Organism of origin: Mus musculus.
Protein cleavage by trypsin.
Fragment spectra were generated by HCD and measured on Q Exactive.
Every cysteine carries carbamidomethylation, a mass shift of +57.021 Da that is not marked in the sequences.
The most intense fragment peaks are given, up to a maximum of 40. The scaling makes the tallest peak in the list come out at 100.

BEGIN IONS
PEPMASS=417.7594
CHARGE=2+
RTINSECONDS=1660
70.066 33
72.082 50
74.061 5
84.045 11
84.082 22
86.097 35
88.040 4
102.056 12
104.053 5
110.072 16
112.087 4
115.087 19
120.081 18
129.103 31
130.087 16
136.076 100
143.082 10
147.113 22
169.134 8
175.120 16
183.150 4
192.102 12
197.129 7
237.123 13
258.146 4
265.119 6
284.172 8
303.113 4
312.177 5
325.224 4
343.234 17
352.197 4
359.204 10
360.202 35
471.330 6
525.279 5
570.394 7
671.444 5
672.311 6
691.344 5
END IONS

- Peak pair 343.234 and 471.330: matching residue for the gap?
  A gap of 128.096 fits lysine (K), residue mass 128.095.

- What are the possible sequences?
  YTVKPVK (confidence 99%)

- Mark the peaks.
  147.113 y1 | 343.234 y3 | 471.330 y4 | 570.394 y5 | 671.444 y6 | 265.119 b2 | 129.103 y1-H2O | 130.087 y1-NH3 | 325.224 y3-H2O | 237.123 a2 | 169.134 PV-CO internal | 197.129 PV internal | 70.066 P immonium | 72.082 V immonium | 74.061 T immonium | 84.082 K-NH3 immonium | 136.076 Y immonium

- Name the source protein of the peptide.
  Large ribosomal subunit protein uL2m (Mrpl2, Q9D773), residues 72 to 78.